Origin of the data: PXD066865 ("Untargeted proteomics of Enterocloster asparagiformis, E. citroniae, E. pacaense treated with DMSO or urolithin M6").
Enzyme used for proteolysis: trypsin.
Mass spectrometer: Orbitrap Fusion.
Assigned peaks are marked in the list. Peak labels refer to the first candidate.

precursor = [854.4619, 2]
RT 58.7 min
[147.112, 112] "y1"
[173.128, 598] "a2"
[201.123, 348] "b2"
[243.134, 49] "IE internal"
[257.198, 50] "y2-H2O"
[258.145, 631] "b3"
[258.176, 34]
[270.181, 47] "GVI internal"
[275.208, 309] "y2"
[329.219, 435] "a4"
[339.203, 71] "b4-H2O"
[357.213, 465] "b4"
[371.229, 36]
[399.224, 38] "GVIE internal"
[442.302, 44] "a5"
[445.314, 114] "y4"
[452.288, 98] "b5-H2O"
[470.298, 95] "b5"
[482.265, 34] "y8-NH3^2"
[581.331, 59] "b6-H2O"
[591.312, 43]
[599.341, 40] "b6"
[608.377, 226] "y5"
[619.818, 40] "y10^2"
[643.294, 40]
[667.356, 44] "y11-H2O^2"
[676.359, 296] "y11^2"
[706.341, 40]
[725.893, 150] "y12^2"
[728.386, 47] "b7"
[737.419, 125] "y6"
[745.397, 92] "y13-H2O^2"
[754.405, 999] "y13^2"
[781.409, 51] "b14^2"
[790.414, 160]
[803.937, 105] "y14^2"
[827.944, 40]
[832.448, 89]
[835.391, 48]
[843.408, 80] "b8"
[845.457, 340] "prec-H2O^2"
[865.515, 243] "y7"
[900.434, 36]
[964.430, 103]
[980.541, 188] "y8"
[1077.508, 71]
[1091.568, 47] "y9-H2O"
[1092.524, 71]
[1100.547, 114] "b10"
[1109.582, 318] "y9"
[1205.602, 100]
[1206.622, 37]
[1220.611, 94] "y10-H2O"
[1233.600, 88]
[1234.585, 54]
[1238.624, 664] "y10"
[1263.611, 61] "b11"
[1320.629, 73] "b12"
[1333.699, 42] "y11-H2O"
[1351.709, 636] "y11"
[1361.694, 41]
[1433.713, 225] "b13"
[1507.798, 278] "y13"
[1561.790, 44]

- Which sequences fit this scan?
  1. TVGVIEEDKEYGIKK, 0.99

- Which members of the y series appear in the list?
  y1, y2, y4, y5, y6, y7, y8, y9, y10, y11, y12, y13 and y14.

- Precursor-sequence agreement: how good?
  The calculated m/z is 854.4618, so the error is +0.1 ppm.